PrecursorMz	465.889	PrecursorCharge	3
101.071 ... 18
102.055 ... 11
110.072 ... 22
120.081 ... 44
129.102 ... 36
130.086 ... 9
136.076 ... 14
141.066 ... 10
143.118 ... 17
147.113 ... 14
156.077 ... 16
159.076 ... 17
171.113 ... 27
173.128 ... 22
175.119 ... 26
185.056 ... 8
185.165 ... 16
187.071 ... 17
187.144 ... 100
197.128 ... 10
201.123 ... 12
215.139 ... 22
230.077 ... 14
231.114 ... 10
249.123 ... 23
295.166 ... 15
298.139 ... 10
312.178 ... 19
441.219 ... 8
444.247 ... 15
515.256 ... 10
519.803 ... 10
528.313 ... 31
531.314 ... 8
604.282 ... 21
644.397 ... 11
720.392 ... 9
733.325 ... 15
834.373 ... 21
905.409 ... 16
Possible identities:
1. TLEFATEYEHR (0.99)
Mods: none; Monoisotopic mass: 1394.6466 Da; Intensity explained: 47%; Cleavages seen: 8 of 10; Protein's organism: Drosophila melanogaster; Observed mass: 1394.645 Da
Fragment ions:
m/z 102.055: immonium E
m/z 110.072: immonium H
m/z 120.081: immonium F
m/z 136.076: immonium Y
m/z 175.119: y1+
m/z 187.144: a2+
m/z 197.128: b2-H2O+
m/z 215.139: b2+
m/z 312.178: y2+
m/z 441.219: y3+
m/z 604.282: y4+
m/z 733.325: y5+
m/z 834.373: y6+
m/z 905.409: y7+

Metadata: Organism: Drosophila melanogaster. The proteins underwent trypsin digestion. Spectra from Q Exactive, fragmentation method HCD.